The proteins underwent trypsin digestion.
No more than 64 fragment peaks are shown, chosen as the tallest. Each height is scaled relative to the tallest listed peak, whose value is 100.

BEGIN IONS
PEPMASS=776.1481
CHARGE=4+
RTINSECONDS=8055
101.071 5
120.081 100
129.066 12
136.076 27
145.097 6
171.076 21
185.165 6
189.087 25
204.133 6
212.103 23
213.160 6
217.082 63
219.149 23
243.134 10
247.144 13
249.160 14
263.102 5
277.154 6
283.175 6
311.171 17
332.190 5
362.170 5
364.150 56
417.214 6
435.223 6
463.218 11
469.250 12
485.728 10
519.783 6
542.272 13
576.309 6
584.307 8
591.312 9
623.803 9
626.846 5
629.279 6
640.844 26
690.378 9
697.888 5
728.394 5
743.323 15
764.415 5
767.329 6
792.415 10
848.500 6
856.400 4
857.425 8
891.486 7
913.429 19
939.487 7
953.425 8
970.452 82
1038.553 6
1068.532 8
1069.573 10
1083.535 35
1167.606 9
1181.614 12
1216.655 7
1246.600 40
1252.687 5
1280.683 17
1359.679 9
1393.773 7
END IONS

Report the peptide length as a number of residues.
27 residues long.

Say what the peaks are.
- y2, 204.133
- y3, 332.190
- y4, 469.250
- y5, 629.279
- y6, 743.323
- y7, 856.400
- y8, 913.429
- y9, 970.452
- y9++, 485.728
- y10, 1083.535
- y10++, 542.272
- y11, 1246.600
- y11++, 623.803
- y12, 1359.679
- b2, 217.082
- b3, 364.150
- b4, 463.218
- b5, 576.309
- y9-NH3, 953.425
- a2, 189.087
- a4, 435.223
- int VL-CO, 185.165
- int PN, 212.103
- int VL, 213.160
- int FV-CO, 219.149
- int LE, 243.134
- int FV, 247.144
- int IY-CO, 249.160
- int DF, 263.102
- int IY, 277.154
- int PNV, 311.171
- int DFV, 362.170
- imm. Q, 101.071
- imm. F, 120.081
- imm. Y, 136.076

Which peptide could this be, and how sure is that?
TDFVLEFPRPVMPNVIYIGGINC(cam)HQGK
ID confidence: 0.99
Not ruled out: none

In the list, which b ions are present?
b2, b3, b4 and b5.

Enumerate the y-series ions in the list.
y2, y3, y4, y5, y6, y7, y8, y9, y10, y11 and y12.